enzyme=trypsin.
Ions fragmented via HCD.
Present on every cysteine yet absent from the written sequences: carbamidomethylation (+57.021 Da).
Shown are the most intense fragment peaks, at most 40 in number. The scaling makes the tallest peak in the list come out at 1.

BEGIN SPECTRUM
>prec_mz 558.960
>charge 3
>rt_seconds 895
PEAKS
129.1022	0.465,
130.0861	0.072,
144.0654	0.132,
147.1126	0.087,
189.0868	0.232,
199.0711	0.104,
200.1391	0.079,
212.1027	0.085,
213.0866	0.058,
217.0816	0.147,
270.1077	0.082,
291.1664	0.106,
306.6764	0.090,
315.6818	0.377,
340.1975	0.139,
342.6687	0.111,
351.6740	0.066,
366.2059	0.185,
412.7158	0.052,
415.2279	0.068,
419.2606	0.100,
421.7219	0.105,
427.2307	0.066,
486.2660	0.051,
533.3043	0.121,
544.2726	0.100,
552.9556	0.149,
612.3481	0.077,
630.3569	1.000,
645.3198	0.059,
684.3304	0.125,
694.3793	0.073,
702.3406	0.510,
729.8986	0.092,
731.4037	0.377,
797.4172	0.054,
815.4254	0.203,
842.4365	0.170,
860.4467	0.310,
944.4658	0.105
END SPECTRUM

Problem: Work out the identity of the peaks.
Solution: 147.11 y1, 291.17 y3, 419.26 y4, 533.30 y5, 630.36 y6, 315.68 y6^2, 731.40 y7, 366.21 y7^2, 860.45 y8, 694.38 y13^2, 729.90 y14^2, 217.08 b2, 544.27 b5, 645.32 b6, 702.34 b7, 351.67 b7^2, 815.43 b8, 944.47 b9, 129.10 y1-18, 130.09 y1-17, 612.35 y6-18, 306.68 y6-18^2, 842.44 y8-18, 421.72 y8-18^2, 199.07 b2-18, 270.11 b3-18, 684.33 b7-18, 342.67 b7-18^2, 797.42 b8-18, 189.09 a2, 552.96 prec-18^3, 200.14 int AK, 212.10 int PN, 340.20 int PNK, 415.23 int KQTG, 427.23 int PNKS

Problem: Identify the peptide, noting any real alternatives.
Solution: {"DTAKQTGIETPNKSGK": "99%"}

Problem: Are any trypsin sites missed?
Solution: 2, C-terminal to K4 and K13.